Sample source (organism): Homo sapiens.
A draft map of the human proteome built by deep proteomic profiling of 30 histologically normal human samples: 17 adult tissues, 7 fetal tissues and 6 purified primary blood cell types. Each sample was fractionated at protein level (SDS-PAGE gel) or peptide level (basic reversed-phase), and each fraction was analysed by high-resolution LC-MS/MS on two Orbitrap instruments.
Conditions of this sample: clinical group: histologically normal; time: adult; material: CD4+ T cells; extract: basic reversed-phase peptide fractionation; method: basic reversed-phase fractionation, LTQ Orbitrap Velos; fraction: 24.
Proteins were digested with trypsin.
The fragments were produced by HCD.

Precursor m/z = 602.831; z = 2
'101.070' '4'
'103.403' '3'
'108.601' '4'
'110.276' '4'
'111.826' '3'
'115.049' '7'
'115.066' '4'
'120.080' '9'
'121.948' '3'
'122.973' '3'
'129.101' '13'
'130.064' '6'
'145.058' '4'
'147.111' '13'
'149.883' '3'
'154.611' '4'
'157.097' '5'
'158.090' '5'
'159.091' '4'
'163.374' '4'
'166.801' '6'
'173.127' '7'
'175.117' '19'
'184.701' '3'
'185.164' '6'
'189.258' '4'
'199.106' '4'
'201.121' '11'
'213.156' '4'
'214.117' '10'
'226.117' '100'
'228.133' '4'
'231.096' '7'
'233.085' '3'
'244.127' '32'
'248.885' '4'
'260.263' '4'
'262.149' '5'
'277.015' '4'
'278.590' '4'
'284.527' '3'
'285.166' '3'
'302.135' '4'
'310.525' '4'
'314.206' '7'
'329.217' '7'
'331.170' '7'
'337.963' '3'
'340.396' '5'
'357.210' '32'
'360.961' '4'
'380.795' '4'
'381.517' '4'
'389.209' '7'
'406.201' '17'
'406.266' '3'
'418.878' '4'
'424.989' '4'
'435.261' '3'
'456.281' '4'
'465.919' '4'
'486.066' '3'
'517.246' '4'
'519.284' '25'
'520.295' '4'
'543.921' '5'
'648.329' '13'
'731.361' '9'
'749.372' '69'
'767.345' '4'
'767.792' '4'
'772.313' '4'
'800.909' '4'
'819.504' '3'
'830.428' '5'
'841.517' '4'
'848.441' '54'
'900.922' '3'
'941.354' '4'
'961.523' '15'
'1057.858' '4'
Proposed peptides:
1) [+43.0058]-SLLVTELGSSR, 99%
Modifications: carbamylation on the N-terminus
Theoretical neutral mass: 1203.6459 Da
Cleavages seen: 8 of 10
Source protein: Inositol monophosphatase 1 (IMPA1, P29218)
Protein's organism: Homo sapiens
Observed mass: 1203.647 Da
Order taken from the database: S1-L2, G8-S9
Explained peaks:
  145.058 GS internal
  158.090 y1-NH3
  173.127 VT-CO internal
  175.117 y1
  185.164 LV-CO internal
  201.121 VT internal
  213.156 LV internal
  226.117 b2-H2O
  231.096 TE internal
  244.127 b2
  262.149 y2
  314.206 LVT internal
  329.217 a3
  331.170 y3-H2O
  357.210 b3
  406.201 y4
  456.281 b4
  519.284 y5
  648.329 y6
  731.361 y7-H2O
  749.372 y7
  830.428 y8-H2O
  848.441 y8
  961.523 y9